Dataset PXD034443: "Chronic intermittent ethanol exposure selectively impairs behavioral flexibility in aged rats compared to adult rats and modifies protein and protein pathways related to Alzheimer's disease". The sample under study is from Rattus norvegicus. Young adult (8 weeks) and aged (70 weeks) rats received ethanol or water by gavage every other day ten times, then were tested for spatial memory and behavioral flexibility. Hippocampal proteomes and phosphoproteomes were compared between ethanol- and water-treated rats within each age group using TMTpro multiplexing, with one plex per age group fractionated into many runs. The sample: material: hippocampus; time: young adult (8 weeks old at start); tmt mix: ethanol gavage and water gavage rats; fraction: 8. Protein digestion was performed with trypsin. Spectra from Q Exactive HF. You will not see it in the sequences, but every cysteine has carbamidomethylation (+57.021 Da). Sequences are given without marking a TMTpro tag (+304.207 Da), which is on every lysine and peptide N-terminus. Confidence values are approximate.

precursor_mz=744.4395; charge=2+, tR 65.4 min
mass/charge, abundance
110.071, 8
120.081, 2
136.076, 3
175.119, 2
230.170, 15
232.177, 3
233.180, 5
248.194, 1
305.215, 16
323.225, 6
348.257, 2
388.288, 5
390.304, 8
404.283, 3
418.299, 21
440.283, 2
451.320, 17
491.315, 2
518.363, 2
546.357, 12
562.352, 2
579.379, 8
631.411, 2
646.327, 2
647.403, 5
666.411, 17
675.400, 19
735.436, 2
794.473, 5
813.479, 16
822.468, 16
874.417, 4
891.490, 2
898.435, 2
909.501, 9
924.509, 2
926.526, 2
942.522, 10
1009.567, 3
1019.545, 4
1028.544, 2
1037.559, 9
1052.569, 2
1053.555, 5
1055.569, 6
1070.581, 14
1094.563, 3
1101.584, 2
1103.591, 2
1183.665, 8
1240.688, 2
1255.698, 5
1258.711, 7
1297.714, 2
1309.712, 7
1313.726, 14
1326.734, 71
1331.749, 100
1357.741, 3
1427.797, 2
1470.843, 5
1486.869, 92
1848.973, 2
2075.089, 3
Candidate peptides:
1. LQEFSQK [high, 99%]
PTMs: only the fixed ones | Molecular formula: C55[13C]14H112N12[15N]4O19 | Precursor mass error: +0.3 ppm | Intensity explained: 36% | Bond coverage: 6 of 6 | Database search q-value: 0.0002 | Source protein: Zinc finger protein ZPR1 (Zpr1, A6J476) | Taxon: Rattus norvegicus | Precursor neutral mass: 1486.864 Da | Residues the ladder does not order: none
Fragment assignments: {"y1": 451.320, "y2": 579.379, "y3": 666.411, "y4": 813.479, "y5": 942.522, "y6": 1070.581, "b1": 418.299, "b2": 546.357, "b3": 675.400, "b4": 822.468, "b5": 909.501, "b6": 1037.559, "y2-NH3": 562.352, "y5-H2O": 924.509, "y6-H2O": 1052.569, "y6-NH3": 1053.555, "b5-H2O": 891.490, "b6-H2O": 1019.545, "a1": 390.304, "a2": 518.363, "a3": 647.403, "a4": 794.473, "a6": 1009.567, "parent-H2O^2": 735.436, "imm(F)": 120.081, "intact tag": 305.215}